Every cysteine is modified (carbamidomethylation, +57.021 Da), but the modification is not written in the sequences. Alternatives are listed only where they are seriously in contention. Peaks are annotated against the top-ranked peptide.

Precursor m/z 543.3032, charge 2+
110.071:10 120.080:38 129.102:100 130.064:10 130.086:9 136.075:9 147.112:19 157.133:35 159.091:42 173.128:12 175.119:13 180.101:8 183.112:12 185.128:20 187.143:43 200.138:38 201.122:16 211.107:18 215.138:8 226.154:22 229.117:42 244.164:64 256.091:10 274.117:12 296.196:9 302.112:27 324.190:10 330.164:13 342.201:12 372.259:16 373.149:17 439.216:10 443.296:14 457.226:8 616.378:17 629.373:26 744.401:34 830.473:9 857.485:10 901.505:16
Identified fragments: 129.102 (y1-H2O), 130.086 (y1-NH3), 147.112 (y1), 159.091 (immonium W), 187.143 (int TL-CO), 200.138 (int AK), 201.122 (a2), 211.107 (b2-H2O), 215.138 (int TL), 226.154 (y2-H2O), 229.117 (b2), 244.164 (y2), 274.117 (int DW-CO), 302.112 (int DW), 324.190 (b3-H2O), 330.164 (int TLD), 342.201 (b3), 372.259 (y3), 373.149 (int DWA), 439.216 (b4-H2O), 443.296 (y4), 457.226 (b4), 629.373 (y5), 744.401 (y6), 857.485 (y7)
Potential peptides:
  [Formyl]-VTLDWAKPK, medium, 75%
  VT[Formyl]LDWAKPK, very low, 15%

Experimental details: Biological source: Mus musculus. Proteolysis: trypsin. Peptides were fragmented with HCD and the spectra were recorded on Q Exactive HF.